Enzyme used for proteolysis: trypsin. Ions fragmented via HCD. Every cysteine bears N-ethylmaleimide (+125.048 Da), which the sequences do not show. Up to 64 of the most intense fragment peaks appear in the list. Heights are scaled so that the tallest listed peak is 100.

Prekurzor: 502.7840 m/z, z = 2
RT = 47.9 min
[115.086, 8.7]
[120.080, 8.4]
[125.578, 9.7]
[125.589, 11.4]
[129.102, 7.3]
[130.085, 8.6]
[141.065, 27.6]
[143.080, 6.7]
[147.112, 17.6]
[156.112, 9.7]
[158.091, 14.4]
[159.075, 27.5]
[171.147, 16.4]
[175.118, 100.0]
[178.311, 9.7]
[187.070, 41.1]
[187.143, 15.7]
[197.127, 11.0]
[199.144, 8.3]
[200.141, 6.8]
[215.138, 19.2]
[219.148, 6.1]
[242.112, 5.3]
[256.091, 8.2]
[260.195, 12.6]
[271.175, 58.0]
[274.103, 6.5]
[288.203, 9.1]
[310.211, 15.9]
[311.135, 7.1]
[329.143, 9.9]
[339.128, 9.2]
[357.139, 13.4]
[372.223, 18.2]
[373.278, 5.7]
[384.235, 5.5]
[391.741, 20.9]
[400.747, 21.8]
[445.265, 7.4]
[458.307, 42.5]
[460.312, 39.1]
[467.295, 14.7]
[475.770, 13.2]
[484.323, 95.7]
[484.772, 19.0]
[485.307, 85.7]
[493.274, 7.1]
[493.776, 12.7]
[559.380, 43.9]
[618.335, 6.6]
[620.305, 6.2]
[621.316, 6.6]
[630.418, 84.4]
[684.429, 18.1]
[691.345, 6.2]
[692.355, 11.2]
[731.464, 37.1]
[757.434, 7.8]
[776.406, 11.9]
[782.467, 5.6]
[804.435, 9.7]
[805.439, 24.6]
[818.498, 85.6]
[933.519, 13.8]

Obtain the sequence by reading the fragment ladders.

Charge 2+ and m/z 502.7840 put the neutral mass of the precursor at 1003.553 Da.

y series | from C-terminus | start H2O + H+ (19.018):
y1 147.112: +128.094 = K
y2 260.195: +113.083 = L/I
y3 373.278: +113.083 = L/I
y4 460.312: +87.034 = S
y5 559.380: +99.068 = V
y6 630.418: +71.038 = A
y7 731.464: +101.046 = T
y8 818.498: +87.034 = S
y9 933.519: +115.021 = D
Going from the last y ion to the whole peptide (MH+): 71.04 = A

The b-ion series, read from the N-terminus, with a start of 1.007 (one proton):
b ion 187.070: +186.063 = a gap consistent with W, or A + D, or E + G
b ion 274.103: +87.033 = S

The match is ADSTAVSLLK (calculated mass 1003.555 Da). The ladders do not distinguish L from I.

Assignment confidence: secure, 99%
Marked peaks:
y1-H2O+ 129.102
y1-NH3+ 130.085
y1+ 147.112
a2+ 159.075
b2+ 187.070
b3-H2O+ 256.091
y2+ 260.195
b3+ 274.103
b4-H2O+ 357.139
y3+ 373.278
y8-H2O++ 400.747
y4+ 460.312
p-H2O++ 493.776
y5+ 559.380
y6+ 630.418
y7+ 731.464
y8+ 818.498
y9+ 933.519